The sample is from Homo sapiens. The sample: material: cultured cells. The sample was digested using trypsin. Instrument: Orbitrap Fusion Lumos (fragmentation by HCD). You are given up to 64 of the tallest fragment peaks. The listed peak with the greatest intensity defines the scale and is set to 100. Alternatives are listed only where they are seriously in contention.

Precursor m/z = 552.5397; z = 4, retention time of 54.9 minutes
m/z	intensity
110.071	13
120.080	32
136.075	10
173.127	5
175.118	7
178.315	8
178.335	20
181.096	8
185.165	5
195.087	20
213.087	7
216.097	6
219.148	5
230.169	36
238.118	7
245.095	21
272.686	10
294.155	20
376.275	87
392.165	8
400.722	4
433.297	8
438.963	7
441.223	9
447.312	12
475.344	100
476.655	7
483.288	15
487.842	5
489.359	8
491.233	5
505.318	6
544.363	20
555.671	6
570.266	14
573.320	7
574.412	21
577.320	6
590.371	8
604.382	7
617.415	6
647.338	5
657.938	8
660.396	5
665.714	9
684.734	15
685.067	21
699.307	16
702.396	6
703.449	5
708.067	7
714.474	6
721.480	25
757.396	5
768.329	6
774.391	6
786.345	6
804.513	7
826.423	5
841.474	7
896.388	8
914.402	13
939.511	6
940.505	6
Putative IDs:
1) GHVFEESQVAGTPM[Oxidation]FVVK[TMT6plex]	0.95
Chemical formula: C97[13C]4H156N23[15N]O29S
Calculated monoisotopic mass: 2206.1295 Da
Matched intensity: 61%
Cleavages seen: 12 of 17
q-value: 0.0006
Source protein: Elongation factor 2 (EEF2, P13639)
Position in protein: 768-785
Protein's organism: Homo sapiens
Residues the ladder does not order: G1-H2, V9-T12, P13-M14
Fragment matches: 110.071 is H immonium; 120.080 is F immonium; 195.087 is b2; 216.097 is int(SQ); 230.169 is intact tag; 245.095 is int(PM[Oxidation]); 294.155 is b3; 376.275 is y1; 392.165 is int(PM[Oxidation]F); 441.223 is b4; 475.344 is y2; 483.288 is y6²⁺; 491.233 is int(PM[Oxidation]FV); 570.266 is b5; 574.412 is y3; 699.307 is b6; 702.396 is y11-H2O²⁺; 721.480 is y4; 768.329 is b7-H2O; 786.345 is b7; 804.513 is y5-CH4SO; 896.388 is b8-H2O; 914.402 is b8